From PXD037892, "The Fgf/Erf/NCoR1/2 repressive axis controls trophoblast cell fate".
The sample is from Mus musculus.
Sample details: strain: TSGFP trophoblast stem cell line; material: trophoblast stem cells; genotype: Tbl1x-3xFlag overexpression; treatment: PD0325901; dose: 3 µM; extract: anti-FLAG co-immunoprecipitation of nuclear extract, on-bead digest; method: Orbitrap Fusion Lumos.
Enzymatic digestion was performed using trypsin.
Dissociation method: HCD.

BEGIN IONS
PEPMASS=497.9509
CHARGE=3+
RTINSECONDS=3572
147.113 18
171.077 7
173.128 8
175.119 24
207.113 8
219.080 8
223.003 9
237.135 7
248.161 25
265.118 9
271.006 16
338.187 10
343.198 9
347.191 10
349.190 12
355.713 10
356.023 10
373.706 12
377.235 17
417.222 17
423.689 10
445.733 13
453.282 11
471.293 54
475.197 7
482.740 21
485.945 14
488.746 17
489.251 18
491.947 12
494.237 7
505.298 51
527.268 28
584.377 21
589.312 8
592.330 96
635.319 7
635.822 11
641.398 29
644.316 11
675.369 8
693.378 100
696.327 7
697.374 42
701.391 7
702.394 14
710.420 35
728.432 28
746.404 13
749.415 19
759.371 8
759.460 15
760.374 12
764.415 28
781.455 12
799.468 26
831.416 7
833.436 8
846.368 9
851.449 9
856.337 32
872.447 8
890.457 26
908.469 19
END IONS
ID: KLGTALGSATSGSITK (confidence 99%)
Molecular formula: C63H114N18O23; Intensity explained: 60%; Backbone bonds with an ion: 9 of 15; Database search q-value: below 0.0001; Protein match: Nuclear receptor corepressor 2 (Ncor2, Q9WU42); Protein positions: 1166-1181; Taxon: Mus musculus
Fragment ions: {"y1": 147.11, "y2": 248.16, "y5": 505.30, "y6": 592.33, "y7": 693.38, "y7++": 347.19, "y8": 764.42, "y9": 851.45, "y10": 908.47, "b5": 471.29, "b6": 584.38, "b7": 641.40, "b8": 728.43, "b9": 799.47, "y7-H2O": 675.37, "y7-H2O++": 338.19, "y8-H2O": 746.40, "y8-H2O++": 373.71, "y9-H2O": 833.44, "y9-H2O++": 417.22, "y10-H2O": 890.46, "y10-H2O++": 445.73, "b5-H2O": 453.28, "b8-H2O": 710.42, "b8-H2O++": 355.71, "b9-H2O": 781.46, "prec-H2O+++": 491.95, "int(LGTA)": 343.20}